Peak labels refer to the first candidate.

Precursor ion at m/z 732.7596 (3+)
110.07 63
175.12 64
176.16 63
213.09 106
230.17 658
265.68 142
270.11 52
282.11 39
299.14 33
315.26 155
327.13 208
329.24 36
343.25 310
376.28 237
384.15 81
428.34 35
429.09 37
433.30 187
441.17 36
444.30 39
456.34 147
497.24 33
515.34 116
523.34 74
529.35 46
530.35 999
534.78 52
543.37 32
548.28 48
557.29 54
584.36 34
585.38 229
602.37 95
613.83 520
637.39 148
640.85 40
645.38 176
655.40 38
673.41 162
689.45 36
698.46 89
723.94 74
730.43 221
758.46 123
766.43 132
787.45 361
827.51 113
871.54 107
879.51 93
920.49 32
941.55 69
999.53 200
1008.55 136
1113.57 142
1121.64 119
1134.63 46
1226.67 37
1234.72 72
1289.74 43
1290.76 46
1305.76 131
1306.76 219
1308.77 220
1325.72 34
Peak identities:
y1 376.28
y2 433.30
y3 530.35
y3++ 265.68
y4 645.38
y5 758.46
y6 871.54
b2 444.30
b3 515.34
b4 602.37
b5 673.41
b6 730.43
b7 787.45
b9 999.53
b10 1113.57
b11 1226.67
b12 1325.72
b4-H2O 584.36
b5-H2O 655.40
PD internal 213.09
GPD internal 270.11
PDN internal 327.13
GPDN internal 384.15
cleaved tag 230.17
Peptide call: [TMT6plex]-TLASAGGPDNLVLLDPGK[TMT6plex], high
PTMs: a TMT 6/10/11-plex tag on the N-terminus and a TMT 6/10/11-plex tag on K18; Calculated monoisotopic mass: 2195.2567 Da; Intensity explained: 53%; Bonds covered: 15 of 17; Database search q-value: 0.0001; Species: Rattus norvegicus; Measured neutral mass: 2195.257 Da; Order taken from the database: T1-L2, P8-D9

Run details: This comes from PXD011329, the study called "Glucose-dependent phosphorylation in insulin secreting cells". The specimen is from Rattus norvegicus. Sample details: strain: INS-1E; material: cell lysate; medium: Krebs-Ringer bicarbonate HEPES buffer; multiplexed conditions: high glucose 16.7 mM and low glucose 2.5 mM at 5, 30 and 60 min. For digestion, trypsin was used. Data acquired on LTQ Orbitrap Elite.